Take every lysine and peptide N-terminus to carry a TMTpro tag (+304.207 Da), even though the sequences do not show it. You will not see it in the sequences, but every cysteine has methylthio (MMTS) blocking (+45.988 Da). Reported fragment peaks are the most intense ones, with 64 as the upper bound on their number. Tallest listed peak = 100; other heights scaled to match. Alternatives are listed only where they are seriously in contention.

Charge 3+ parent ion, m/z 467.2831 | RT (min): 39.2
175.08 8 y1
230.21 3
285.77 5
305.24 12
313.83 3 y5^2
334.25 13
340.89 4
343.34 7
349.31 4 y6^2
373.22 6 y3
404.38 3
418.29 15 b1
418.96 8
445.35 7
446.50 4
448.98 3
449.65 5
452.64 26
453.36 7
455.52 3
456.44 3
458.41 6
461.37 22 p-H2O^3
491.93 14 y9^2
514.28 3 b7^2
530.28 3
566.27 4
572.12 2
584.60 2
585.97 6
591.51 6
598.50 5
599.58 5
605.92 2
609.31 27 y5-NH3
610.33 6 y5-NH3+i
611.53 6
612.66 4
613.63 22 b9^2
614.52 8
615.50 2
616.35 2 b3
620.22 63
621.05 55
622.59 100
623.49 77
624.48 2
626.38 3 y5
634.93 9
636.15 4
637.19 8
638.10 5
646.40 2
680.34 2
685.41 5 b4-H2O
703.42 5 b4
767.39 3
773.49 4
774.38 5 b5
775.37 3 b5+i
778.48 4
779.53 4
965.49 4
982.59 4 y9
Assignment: LPTSAPRPTR (secure)
Mods: only the fixed ones; Precursor mass error: +0.5 ppm; Explained intensity: 23%; Backbone bonds with an ion: 6 of 9; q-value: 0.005; Order not shown by the fragments: P2-T3, P6-R7, P8-T9

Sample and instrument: In terms of species, the sample is from Homo sapiens. Digestion: trypsin. Fragmentation was carried out by CID, with Orbitrap Fusion Lumos as the instrument. Expect fragment mass errors of up to 0.5 m/z.